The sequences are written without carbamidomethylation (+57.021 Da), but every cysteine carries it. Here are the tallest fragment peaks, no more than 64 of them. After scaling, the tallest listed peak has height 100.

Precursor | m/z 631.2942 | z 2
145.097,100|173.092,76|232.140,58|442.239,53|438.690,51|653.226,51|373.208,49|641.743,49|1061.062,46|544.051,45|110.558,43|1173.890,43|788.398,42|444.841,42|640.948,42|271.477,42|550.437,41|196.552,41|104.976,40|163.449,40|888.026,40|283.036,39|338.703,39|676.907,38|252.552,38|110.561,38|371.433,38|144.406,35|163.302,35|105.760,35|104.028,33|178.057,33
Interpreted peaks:
mz,ion
232.140,y(2)
788.398,y(6)
173.092,b(2)
145.097,a(2)
Peptide call: TAEGDQWELGR (90%)
Calculated monoisotopic mass: 1260.5735 Da | Cleavages seen: 3 of 10 | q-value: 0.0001 | Protein: Solute carrier family 22 member 16 (slc22a16, A0A671X3F6) | Protein positions: 86-96 | Organism: Sparus aurata

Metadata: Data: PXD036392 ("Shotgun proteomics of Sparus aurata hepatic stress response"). Organism(s): Sparus aurata. Recorded for this sample: material: liver; trial: net handling; time: 45 days. The proteins had been digested by trypsin. The instrument in this experiment was Q Exactive.